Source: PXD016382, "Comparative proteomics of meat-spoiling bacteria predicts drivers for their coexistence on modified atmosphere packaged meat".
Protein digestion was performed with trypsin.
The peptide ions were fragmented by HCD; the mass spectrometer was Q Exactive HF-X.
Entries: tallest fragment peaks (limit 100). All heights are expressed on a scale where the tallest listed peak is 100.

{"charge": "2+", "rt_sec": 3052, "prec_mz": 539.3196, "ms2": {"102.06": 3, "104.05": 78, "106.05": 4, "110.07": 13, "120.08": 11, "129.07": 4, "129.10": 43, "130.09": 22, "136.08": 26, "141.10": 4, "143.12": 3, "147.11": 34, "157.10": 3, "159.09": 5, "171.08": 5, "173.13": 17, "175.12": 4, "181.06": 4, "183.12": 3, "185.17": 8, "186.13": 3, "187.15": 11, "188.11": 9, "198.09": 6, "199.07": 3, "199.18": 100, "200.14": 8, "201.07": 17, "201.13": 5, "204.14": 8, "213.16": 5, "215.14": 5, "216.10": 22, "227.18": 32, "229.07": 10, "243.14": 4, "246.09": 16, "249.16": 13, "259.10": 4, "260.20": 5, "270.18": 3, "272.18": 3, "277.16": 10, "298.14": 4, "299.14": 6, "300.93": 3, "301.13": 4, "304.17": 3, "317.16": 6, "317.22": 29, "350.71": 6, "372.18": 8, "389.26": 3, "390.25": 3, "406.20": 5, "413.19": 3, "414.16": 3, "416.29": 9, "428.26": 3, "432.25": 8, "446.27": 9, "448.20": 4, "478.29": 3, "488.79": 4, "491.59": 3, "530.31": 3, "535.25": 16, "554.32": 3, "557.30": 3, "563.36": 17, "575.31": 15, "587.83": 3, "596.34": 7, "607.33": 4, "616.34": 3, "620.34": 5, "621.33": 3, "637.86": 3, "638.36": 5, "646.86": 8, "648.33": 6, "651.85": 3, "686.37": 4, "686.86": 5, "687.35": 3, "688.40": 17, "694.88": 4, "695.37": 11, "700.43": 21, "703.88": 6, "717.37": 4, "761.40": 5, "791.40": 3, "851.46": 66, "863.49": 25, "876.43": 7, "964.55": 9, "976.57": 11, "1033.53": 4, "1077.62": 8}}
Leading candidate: IIYLEEIGK - almost certain
Molecular formula: C51H84N10O15 | Calculated mass: 1076.6118 Da | Matched intensity: 44% | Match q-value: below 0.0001 | Protein: 3-dehydroquinate synthase (aroB, A0AAW8RAM8) | Location: 329-337 | Organism: Carnobacterium divergens | Neutral mass: 1076.625 Da
Explained peaks: {"imm E": 102.06, "y_1-H2O": 129.10, "y_1-NH3": 130.09, "imm Y": 136.08, "y_1": 147.11, "y_2-H2O": 186.13, "a_2": 199.18, "y_2": 204.14, "b_2": 227.18, "y_3": 317.22, "int LEE": 372.18, "b_3": 390.25, "int YLE": 406.20, "y_4-H2O": 428.26, "y_4": 446.27, "precursor-H2O²⁺": 530.31, "int YLEE": 535.25, "y_5-H2O": 557.30, "y_5": 575.31, "y_6": 688.40, "y_7": 851.46, "y_8": 964.55}